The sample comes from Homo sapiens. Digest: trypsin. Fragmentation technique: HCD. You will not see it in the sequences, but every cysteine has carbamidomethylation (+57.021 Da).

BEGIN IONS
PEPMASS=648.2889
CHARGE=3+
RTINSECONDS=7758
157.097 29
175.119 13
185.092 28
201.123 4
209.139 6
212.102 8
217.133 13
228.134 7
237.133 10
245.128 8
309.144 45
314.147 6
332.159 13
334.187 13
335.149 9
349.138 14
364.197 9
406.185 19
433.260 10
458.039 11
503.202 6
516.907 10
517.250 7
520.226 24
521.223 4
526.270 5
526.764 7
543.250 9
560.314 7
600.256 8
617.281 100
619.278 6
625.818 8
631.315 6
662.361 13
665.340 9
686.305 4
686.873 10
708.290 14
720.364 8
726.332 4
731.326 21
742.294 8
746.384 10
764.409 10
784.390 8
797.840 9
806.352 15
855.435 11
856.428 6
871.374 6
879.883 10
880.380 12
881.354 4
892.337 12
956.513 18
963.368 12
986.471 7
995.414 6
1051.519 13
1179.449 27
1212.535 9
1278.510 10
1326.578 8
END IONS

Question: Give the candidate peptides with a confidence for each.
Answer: SPFPVHVSEACN(deam)PNACR
ID confidence: 99%

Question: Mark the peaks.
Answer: a2 at 157.097, y1 at 175.119, b2 at 185.092, int VH-CO at 209.139, int PN at 212.102, int PF-CO at 217.133, int VH at 237.133, int PF at 245.128, y5++ at 309.144, b3-H2O at 314.147, b3 at 332.159, int PVH at 334.187, y2 at 335.149, y3 at 406.185, y4-NH3 at 503.202, y4 at 520.226, y5-NH3 at 600.256, y5 at 617.281, y16+++ at 619.278, b6 at 665.340, y12++ at 708.290, b7 at 764.409, y14-NH3++ at 797.840, y14++ at 806.352, y15-NH3++ at 871.374, y15++ at 879.883, y15++ 13C at 880.380, y7 at 892.337, y8 at 963.368, b10 at 1051.519, y10 at 1179.449, y11 at 1278.510, b12 at 1326.578